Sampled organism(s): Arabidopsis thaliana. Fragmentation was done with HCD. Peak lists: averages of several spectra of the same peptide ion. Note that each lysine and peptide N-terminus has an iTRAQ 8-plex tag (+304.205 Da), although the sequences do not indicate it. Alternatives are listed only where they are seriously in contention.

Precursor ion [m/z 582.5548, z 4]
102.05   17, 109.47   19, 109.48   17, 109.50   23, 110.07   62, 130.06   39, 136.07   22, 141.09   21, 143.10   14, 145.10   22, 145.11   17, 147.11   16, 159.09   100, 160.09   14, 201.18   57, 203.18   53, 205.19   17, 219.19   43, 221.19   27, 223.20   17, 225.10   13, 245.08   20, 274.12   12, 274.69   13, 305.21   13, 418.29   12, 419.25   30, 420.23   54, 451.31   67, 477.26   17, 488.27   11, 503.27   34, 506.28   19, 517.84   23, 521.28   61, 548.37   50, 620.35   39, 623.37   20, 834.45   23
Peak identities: 451.31 [y1 +K] | 548.37 [y2 +P] | 274.69 [y2++] | 420.23 [b1 +D] | 521.28 [b2 +T] | 620.35 [b3 +V] | 834.45 [b5 +VD] | 503.27 [b2-H2O] | 102.05 [imm. E] | 110.07 [imm. H] | 305.21 [whole tag]
Shortlist:
1) DTVVDEAGETSHSFPK (highly likely, 90%)
Mods: only the fixed ones | Share of listed intensity explained: 38% | Taxon: Arabidopsis thaliana